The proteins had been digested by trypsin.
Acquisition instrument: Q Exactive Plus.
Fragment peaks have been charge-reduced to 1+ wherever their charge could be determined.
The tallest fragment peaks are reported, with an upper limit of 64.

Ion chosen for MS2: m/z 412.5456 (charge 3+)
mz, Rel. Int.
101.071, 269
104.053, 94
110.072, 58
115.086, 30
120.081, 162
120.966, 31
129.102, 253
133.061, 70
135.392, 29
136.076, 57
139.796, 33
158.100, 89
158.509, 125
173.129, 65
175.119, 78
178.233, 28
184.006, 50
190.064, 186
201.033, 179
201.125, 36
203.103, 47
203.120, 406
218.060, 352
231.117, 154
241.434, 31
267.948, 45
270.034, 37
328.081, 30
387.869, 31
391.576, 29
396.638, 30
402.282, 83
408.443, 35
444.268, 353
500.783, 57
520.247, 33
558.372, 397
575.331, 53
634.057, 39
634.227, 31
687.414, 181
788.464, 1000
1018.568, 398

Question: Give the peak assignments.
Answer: imm M at 104.05, int. VT-CO at 173.13, y1 at 175.12, a2 at 190.06, int. VT at 201.13, int. MV-CO at 203.12, b2 at 218.06, int. MV at 231.12, y3 at 402.28, y8++ at 444.27, y9-H2O++ at 500.78, y5 at 558.37, y6 at 687.41, y7 at 788.46, y9 at 1018.57

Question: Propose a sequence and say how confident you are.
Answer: {"GC[Carbamidomethyl]MVTEGVVKR": 0.99}

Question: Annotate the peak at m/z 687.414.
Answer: The m/z 687.414 peak is y6, meaning the last 6 residues (EGVVKR), charge 1+.

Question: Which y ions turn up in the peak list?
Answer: y1, y3, y5, y6, y7, y8 and y9.

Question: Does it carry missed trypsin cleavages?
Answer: The sequence shows 1: after K10.